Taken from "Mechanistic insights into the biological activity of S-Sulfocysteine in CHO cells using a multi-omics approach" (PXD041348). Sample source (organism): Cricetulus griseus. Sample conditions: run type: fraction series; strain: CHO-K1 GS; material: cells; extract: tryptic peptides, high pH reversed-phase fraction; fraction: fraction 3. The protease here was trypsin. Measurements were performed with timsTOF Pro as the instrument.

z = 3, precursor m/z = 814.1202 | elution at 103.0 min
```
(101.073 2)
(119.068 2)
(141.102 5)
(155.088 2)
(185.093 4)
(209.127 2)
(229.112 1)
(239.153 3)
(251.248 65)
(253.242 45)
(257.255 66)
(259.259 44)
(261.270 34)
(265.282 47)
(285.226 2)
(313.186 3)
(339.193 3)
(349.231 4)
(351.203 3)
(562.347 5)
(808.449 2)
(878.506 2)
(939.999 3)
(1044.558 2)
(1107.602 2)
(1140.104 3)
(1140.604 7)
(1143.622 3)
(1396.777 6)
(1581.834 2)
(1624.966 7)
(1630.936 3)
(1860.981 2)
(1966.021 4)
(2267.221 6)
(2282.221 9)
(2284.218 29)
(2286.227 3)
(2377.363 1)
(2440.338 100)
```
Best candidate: [+304.2071]-GLSPAQADSQFLENAK[+304.2071]R
Chance of being right: 0.60
Explained peaks:
| m/z | ion |
|---|---|
| 562.347 | b_3 |
| 939.999 | y_14²⁺ |
| 1044.558 | b_8 |
| 1396.777 | y_9 |
| 1860.981 | y_14-H2O |
| 1966.021 | y_15 |
| 2440.338 | parent |